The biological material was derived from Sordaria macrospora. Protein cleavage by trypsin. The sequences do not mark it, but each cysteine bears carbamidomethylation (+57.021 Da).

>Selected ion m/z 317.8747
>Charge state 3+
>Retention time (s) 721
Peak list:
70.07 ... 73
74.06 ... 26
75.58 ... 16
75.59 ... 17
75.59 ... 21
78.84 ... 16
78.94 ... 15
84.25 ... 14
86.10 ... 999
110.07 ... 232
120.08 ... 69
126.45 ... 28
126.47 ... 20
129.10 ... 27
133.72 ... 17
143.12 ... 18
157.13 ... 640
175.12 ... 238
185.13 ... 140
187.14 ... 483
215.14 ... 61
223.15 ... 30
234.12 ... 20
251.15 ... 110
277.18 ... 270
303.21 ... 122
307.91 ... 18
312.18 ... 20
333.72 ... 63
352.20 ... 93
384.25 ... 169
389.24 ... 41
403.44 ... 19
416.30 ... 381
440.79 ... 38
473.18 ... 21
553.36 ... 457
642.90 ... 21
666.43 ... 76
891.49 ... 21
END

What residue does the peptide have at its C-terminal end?
R, arginine.

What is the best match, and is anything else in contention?
ALTLHLKR (99%)

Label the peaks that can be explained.
imm T at 74.06, imm L/I at 86.10, imm H at 110.07, a2 at 157.13, y1 at 175.12, b2 at 185.13, internal LT-CO at 187.14, internal LT at 215.14, internal LH-CO at 223.15, internal LH at 251.15, y4²⁺ at 277.18, y2 at 303.21, y5²⁺ at 333.72, internal TLH at 352.20, y6²⁺ at 384.25, y3 at 416.30, y7²⁺ at 440.79, y4 at 553.36, y5 at 666.43